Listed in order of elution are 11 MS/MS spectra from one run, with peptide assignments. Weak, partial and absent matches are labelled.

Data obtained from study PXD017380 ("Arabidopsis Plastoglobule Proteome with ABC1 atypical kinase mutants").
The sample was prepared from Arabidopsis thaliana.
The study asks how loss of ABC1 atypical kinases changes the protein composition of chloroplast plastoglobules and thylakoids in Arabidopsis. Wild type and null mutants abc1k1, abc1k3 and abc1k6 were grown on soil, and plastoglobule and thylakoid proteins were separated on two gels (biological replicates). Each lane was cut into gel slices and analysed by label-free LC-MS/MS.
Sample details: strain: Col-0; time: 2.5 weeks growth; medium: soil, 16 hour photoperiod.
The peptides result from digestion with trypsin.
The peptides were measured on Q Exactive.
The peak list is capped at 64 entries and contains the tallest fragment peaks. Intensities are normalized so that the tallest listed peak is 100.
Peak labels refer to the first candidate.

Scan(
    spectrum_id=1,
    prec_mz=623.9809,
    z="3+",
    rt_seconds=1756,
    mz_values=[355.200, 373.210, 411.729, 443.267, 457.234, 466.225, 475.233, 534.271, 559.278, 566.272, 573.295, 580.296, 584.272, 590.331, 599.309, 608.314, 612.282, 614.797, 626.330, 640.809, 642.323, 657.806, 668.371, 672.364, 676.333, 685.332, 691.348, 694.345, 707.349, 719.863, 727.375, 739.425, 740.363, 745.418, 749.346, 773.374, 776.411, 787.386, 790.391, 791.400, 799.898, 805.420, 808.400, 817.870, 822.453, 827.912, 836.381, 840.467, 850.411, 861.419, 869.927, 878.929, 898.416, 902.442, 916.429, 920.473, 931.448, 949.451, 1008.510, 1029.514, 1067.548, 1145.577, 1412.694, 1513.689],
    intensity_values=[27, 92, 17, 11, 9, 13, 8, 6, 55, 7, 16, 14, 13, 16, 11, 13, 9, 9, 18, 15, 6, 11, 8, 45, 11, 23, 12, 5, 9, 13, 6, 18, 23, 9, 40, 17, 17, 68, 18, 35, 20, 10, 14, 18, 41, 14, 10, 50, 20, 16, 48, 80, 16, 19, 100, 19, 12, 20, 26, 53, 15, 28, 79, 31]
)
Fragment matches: 443.267 [y4] | 590.331 [y5 +F] | 808.400 [y6 +W[Dioxidation]] | 1008.510 [y8 +SL] | 1145.577 [y9 +H] | 573.295 [y9^2+] | 685.332 [y11^2+ +SH] | 799.898 [y13^2+ +TQ] | 850.411 [y14^2+ +T] | 878.929 [y15^2+ +G] | 373.210 [b4] | 949.451 [b9] | 475.233 [b9^2+] | 640.809 [b11^2+ +LW[Dioxidation]] | 676.333 [y11-H2O^2+] | 740.363 [y12-H2O^2+] | 869.927 [y15-H2O^2+] | 355.200 [b4-H2O] | 707.349 [b7-H2O] | 931.448 [b9-H2O] | 466.225 [b9-H2O^2+]
Candidates, best first:
#1 LGTTQSHHSLW[Dioxidation]FAQPK [0.90]
Elemental formula: C84H124N24O25; Matched intensity: 35%; Backbone bonds with an ion: 11 of 15

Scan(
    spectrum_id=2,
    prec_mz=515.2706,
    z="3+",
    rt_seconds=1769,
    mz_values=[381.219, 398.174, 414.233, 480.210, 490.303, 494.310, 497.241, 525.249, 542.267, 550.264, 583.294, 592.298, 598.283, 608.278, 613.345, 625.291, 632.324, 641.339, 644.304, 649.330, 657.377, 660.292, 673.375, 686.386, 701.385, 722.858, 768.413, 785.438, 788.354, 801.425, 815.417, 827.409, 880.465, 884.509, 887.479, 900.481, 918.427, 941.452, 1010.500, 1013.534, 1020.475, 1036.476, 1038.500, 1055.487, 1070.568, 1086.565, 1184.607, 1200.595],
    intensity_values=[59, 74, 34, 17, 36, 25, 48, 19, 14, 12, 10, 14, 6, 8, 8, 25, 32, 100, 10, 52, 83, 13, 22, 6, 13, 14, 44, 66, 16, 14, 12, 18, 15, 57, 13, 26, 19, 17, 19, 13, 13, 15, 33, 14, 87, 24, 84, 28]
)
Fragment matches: 381.219 [y3 +HPK] | 494.310 [y4 +L] | 657.377 [y5 +Y] | 785.438 [y6 +Q] | 884.509 [y7 +V] | 1013.534 [y8 +E] | 1070.568 [y9 +G] | 1184.607 [y10 +N] | 649.330 [y11^2+ +P[Oxidation]] | 722.858 [y12^2+ +F] | 660.292 [b6] | 768.413 [y6-NH3]
Candidates, best first:
#1 VFP[Oxidation]NGEVQYLHPK [0.70]

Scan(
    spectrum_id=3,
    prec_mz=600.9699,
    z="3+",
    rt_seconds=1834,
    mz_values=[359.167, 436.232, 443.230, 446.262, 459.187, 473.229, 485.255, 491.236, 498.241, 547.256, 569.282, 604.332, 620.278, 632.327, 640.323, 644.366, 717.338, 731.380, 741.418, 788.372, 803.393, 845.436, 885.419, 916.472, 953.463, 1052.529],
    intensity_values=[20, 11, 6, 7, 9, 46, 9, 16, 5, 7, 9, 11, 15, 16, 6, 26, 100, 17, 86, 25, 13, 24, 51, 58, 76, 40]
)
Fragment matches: 491.236 [y3 +W[Oxidation]NR] | 620.278 [y4 +E] | 717.338 [y5 +P] | 359.167 [y5^2+] | 788.372 [y6 +A] | 885.419 [y7 +P] | 485.255 [b4] | 632.327 [b5 +F] | 731.380 [b6 +V] | 845.436 [b7 +N] | 916.472 [b8 +A] | 473.229 [y3-H2O]
Candidates, best first:
#1 LYAHFVNAPAPEW[Oxidation]NR [0.70]

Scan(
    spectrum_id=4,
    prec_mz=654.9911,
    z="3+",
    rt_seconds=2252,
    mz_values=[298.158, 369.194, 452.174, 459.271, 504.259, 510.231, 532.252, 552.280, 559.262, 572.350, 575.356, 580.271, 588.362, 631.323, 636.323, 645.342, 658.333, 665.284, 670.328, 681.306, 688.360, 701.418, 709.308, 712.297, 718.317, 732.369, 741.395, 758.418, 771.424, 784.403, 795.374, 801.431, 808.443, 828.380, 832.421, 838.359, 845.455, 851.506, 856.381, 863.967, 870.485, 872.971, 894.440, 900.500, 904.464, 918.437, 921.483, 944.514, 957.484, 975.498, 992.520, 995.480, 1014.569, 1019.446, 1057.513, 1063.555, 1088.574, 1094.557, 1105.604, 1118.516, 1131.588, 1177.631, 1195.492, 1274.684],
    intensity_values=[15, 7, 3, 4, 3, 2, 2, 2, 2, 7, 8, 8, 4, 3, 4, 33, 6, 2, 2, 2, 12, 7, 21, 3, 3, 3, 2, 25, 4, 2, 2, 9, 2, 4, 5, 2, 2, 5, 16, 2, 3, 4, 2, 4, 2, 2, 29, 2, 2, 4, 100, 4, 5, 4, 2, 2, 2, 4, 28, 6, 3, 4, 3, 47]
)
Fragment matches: 631.323 [y5] | 732.369 [y6 +T] | 845.455 [y7 +I] | 580.271 [b5] | 709.308 [b6 +E] | 856.381 [b7 +F] | 1019.446 [b8 +Y] | 510.231 [b8^2+] | 1118.516 [b9 +V]
Candidates, best first:
#1 KAQVEEFYVITWNSPK with an aluminium ion in place of three protons (+23.958 Da) (unlocalised) [0.40]

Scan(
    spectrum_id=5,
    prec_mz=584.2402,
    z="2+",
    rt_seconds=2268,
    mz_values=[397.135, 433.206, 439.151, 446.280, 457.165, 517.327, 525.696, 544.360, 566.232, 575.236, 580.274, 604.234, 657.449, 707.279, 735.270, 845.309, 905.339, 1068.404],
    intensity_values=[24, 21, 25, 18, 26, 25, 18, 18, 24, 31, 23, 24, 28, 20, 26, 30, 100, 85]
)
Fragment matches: 433.206 [y3 +EER] | 580.274 [y4 +F] | 905.339 [y6 +D[Cation:Al]W] | 1068.404 [y7 +Y] | 735.270 [b5] | 525.696 [y7-H2O^2+] | 707.279 [a5] | 575.236 [parent-H2O^2+]
Candidates, best first:
#1 VYDWFEER + an aluminium ion in place of three protons (+23.958 Da) (site open) [0.90]

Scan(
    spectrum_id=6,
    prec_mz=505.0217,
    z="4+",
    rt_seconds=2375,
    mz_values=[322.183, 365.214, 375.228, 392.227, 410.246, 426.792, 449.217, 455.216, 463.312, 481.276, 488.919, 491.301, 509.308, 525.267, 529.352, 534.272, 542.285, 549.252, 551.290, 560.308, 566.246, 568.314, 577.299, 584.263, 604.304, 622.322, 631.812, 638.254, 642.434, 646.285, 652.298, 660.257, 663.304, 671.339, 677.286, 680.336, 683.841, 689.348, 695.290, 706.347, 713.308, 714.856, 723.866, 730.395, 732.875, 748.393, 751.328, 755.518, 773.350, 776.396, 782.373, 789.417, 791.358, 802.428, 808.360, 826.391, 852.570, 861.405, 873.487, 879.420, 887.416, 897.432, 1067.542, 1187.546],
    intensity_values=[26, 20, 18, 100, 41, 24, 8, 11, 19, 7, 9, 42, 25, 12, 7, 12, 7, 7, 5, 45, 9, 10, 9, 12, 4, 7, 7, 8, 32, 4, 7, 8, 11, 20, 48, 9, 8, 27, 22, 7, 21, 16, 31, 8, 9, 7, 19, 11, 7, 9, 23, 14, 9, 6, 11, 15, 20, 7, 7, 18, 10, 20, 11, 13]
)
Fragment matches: 375.228 [y3 +DLK] | 560.308 [y5 +GQ] | 713.308 [y6 +E[Cation:Al]] | 826.391 [y7 +L] | 897.432 [y8 +A] | 449.217 [y8^2+] | 706.347 [y13^2+] | 410.246 [b4] | 509.308 [b5 +V] | 542.285 [y5-H2O] | 695.290 [y6-H2O] | 879.420 [y8-H2O] | 322.183 [b3-NH3] | 392.227 [b4-H2O] | 491.301 [b5-H2O] | 789.417 [b8-H2O]
Candidates, best first:
#1 QPIAVPSNVTIALEGQDLK with an aluminium ion in place of three protons (+23.958 Da); the site is not settled [0.40]

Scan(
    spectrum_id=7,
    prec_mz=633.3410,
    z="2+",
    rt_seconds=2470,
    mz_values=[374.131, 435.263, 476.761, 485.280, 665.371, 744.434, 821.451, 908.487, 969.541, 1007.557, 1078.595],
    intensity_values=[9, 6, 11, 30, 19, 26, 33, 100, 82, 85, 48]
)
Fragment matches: 435.263 [y3 +FLR] | 665.371 [y5 +TE] | 821.451 [y7 +GV] | 908.487 [y8 +S] | 1007.557 [y9 +V] | 1078.595 [y10 +A]
Candidates, best first:
#1 WAVSGVTEFLR via the M+1 peak [0.99]
Elemental formula: C59H89N15O16; Matched intensity: 65%; Backbone bonds with an ion: 6 of 10

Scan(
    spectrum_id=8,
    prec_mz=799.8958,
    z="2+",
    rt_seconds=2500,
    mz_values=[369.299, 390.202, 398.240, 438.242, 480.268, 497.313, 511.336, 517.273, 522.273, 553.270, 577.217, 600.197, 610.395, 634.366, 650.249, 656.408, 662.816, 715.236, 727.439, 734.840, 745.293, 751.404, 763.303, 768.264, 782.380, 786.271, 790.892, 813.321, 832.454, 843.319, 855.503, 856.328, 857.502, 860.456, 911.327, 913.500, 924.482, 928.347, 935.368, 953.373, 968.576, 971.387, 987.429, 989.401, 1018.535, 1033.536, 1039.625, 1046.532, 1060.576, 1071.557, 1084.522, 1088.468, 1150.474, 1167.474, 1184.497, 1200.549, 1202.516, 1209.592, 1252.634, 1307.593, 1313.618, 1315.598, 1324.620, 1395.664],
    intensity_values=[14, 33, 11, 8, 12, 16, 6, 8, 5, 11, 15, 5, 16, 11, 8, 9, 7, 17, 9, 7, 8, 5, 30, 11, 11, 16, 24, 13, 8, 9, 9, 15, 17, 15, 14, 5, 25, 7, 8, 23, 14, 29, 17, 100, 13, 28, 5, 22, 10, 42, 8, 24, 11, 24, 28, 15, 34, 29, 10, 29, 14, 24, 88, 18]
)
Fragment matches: 390.202 [y4] | 553.270 [y5 +Y] | 989.401 [y8 +PE[Cation:Al]W] | 1088.468 [y9 +V] | 1202.516 [y10 +N] | 1315.598 [y11 +I] | 610.395 [b6] | 860.456 [b8 +PE[Cation:Al]] | 1046.532 [b9 +W] | 1209.592 [b10 +Y] | 1324.620 [b11 +D] | 1395.664 [b12 +A] | 971.387 [y8-H2O] | 1184.497 [y10-H2O] | 734.840 [y13-NH3^2+] | 1307.593 [b11-NH3] | 832.454 [a8] | 1018.535 [a9] | 790.892 [parent-H2O^2+] | 398.240 [GIIN internal] | 715.236 [PE[Cation:Al]WYD internal] | 786.271 [PE[Cation:Al]WYDA internal]
Candidates, best first:
#1 IGIINVPEWYDAGK plus an aluminium ion in place of three protons (+23.958 Da), site not determined [0.90]

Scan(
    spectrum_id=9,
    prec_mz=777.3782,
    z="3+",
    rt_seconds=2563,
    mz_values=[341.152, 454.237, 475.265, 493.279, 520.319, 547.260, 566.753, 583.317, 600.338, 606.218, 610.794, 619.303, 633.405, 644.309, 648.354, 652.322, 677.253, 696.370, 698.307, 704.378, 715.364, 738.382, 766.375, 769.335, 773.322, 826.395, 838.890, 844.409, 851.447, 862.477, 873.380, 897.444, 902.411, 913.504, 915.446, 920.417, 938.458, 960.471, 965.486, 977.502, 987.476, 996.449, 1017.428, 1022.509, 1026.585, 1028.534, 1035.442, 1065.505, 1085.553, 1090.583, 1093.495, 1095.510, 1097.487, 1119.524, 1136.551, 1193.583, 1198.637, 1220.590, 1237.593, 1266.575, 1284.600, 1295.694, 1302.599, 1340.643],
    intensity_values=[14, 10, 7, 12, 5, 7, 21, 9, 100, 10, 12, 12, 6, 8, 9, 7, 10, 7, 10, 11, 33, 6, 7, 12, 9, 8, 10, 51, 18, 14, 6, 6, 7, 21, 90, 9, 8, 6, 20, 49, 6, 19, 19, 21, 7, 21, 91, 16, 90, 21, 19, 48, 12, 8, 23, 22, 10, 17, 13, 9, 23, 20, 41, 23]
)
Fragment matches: 600.338 [y5] | 715.364 [y6 +D] | 844.409 [y7 +E] | 915.446 [y8 +A] | 1028.534 [y9 +L] | 1085.553 [y10 +G] | 1198.637 [y11 +L] | 1295.694 [y12 +P] | 648.354 [y12^2+] | 920.417 [b10] | 1035.442 [b11 +D] | 1302.599 [b14 +PLG] | 583.317 [y5-NH3] | 826.395 [y7-H2O] | 902.411 [b10-H2O] | 1017.428 [b11-H2O] | 1284.600 [b14-H2O]
Candidates, best first:
#1 TGSLAGDNGFDPLGLAEDPENLK [0.90]
Elemental formula: C100H156N26O38; Matched intensity: 49%; Backbone bonds with an ion: 9 of 22

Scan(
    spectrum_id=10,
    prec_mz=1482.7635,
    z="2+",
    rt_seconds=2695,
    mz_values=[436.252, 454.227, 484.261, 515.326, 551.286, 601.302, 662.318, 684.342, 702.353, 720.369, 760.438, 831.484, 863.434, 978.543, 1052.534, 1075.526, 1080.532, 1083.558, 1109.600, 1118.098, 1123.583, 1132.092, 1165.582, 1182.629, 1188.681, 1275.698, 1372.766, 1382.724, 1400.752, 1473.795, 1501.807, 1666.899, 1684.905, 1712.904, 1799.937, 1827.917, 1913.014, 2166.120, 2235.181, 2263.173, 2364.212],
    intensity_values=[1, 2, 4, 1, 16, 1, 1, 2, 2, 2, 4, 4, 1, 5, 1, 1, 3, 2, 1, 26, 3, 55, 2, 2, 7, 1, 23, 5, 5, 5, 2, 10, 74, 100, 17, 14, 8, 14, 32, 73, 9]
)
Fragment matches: -
Candidates, best first: no reliable match

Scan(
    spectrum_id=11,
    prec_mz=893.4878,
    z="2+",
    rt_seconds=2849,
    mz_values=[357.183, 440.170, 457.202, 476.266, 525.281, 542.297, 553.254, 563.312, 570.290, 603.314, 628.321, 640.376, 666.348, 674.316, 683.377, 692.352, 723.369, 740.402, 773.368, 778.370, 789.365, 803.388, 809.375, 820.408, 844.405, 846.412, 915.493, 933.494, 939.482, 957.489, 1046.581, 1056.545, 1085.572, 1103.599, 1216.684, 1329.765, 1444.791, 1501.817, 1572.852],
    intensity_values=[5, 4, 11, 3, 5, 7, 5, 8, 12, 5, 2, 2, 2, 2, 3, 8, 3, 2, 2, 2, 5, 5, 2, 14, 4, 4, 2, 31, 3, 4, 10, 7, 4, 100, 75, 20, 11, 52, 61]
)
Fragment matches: 476.266 [y4] | 563.312 [y5 +S] | 692.352 [y6 +E] | 820.408 [y7 +Q] | 933.494 [y8 +I] | 1046.581 [y9 +I] | 1103.599 [y10 +G] | 1216.684 [y11 +I] | 1329.765 [y12 +I] | 1444.791 [y13 +D] | 1501.817 [y14 +G] | 1572.852 [y15 +A] | 457.202 [b5] | 570.290 [b6 +I] | 683.377 [b7 +I] | 740.402 [b8 +G] | 803.388 [y7-NH3] | 915.493 [y8-H2O] | 1085.572 [y10-H2O] | 553.254 [b6-NH3] | 666.348 [b7-NH3] | 723.369 [b8-NH3] | 542.297 [a6]
Candidates, best first:
#1 NVAGDIIGIIQESSEIK [0.99]
Elemental formula: C77H132N20O28; Matched intensity: 89%; Backbone bonds with an ion: 12 of 16